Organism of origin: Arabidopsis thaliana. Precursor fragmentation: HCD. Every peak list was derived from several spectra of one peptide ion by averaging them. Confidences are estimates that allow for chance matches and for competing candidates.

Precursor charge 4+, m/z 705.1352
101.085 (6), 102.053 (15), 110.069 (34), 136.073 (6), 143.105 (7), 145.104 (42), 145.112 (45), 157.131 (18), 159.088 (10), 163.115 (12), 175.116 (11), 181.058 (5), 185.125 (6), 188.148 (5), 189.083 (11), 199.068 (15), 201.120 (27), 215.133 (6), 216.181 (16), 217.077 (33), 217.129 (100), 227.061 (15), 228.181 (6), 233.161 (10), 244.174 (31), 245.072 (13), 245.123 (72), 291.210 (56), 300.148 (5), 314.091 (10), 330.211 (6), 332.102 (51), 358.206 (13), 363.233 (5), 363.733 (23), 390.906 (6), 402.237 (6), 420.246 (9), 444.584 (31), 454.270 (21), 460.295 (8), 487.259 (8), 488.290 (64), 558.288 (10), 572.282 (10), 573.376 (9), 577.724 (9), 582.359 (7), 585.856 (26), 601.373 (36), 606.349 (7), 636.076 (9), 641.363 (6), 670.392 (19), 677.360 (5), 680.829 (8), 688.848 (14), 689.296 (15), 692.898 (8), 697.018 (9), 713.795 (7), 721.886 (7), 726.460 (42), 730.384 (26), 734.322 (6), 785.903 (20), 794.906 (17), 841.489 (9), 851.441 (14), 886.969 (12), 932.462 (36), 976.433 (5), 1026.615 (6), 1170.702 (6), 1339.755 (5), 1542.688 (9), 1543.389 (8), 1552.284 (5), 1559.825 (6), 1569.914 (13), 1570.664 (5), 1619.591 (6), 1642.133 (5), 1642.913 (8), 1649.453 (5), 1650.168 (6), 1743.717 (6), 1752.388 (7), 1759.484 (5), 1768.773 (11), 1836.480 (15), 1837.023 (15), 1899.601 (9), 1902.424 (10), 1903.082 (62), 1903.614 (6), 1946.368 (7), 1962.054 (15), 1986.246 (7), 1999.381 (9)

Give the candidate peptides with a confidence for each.
[+144.1021]-VPFISEDIALEC[+57.0215]EGK[+144.1021]DK[+144.1021]YK[+144.1021] - 0.99

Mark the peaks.
b3 488.290
y1 291.210
internal-SED 332.102
y3 726.460
cleaved tag 145.104
b7 932.462
b4 601.373
b1 244.174
y6(2+) 585.856
y8(2+) 730.384
y3(2+) 363.733
y2 454.270
y9-H2O(2+) 785.903
b5-H2O 670.392
y9(2+) 794.906
a1 216.181
imm E 102.053
internal-PFISED 689.296
y10(2+) 851.441
internal-PFI 358.206
y11(2+) 886.969
internal-SED-H2O 314.091
a4 573.376
y4 841.489
y8(3+) 487.259
a3 460.295
y8-NH3(2+) 721.886
y6 1170.702
imm Y 136.073
y7-H2O(2+) 641.363
y6(3+) 390.906
internal-DIA 300.148